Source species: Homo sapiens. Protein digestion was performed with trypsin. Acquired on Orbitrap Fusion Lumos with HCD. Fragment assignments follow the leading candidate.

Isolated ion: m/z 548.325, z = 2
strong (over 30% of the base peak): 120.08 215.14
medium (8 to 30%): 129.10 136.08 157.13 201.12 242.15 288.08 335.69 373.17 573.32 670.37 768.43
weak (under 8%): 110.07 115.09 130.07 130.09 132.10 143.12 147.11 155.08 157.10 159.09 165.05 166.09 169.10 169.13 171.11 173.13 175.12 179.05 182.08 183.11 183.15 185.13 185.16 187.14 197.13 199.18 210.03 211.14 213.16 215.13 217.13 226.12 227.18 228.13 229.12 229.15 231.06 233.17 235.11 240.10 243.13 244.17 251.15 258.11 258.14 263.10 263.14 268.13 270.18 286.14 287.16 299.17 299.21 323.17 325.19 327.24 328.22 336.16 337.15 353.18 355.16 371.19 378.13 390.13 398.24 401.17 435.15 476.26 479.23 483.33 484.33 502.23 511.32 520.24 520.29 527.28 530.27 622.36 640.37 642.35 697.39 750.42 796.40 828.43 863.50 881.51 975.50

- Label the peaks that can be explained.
  y_2 = 215.14, y_3 = 328.22, b_2 = 185.13, b_3 = 242.15, b_6 = 511.32, b_7 = 640.37, b_8 = 768.43, b_9 = 881.51, y_2-H2O = 197.13, b_7-H2O = 622.36, b_8-H2O = 750.42, b_9-H2O = 863.50, a_2 = 157.13, a_6 = 483.33, internal GLG = 228.13, internal GVE-H2O = 268.13, internal LGV = 270.18, internal GVE = 286.14, internal EQL-H2O = 353.18, internal EQL = 371.19

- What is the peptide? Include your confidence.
  ALGLGVEQLPV 0.99

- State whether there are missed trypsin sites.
  No missed sites.

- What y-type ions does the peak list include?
  y2 and y3.

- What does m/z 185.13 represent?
  Peak m/z 185.13 -> b_2: the first 2 residues (AL), charge 1+.